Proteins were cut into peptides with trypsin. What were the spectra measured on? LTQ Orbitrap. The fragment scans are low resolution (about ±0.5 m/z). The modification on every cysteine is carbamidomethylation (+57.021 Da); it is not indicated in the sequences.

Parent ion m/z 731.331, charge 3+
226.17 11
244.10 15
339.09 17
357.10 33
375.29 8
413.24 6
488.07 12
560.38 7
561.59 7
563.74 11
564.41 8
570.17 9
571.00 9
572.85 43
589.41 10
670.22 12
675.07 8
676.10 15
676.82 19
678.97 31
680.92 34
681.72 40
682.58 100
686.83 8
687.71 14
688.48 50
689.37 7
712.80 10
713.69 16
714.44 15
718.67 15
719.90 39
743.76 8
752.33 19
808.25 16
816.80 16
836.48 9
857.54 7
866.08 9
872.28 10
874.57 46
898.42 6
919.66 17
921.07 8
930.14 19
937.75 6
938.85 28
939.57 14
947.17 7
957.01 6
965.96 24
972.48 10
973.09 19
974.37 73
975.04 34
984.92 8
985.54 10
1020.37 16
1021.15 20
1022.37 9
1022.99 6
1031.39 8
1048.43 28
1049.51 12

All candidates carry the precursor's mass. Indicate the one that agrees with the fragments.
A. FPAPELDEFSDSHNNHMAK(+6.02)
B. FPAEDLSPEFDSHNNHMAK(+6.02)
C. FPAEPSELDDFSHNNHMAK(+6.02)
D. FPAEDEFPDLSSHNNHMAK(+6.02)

D, i.e. FPAEDEFPDLSSHNNHMAK(+6.02).

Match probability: 99%
Interpreted peaks: 560.38 [b_5] | 572.85 [y_10^2] | 678.97 [y_12^2] | 680.92 [b_18^3] | 682.58 [y_18^3] | 752.33 [y_13^2] | 816.80 [y_14^2] | 836.48 [b_7] | 857.54 [y_7] | 874.57 [y_15^2] | 919.66 [b_16^2] | 938.85 [y_16^2] | 974.37 [y_17^2] | 984.92 [b_17^2] | 1020.37 [b_18^2] | 1022.99 [y_18^2] | 1031.39 [y_9] | 1048.43 [b_9] | 1049.51 [b_9+i]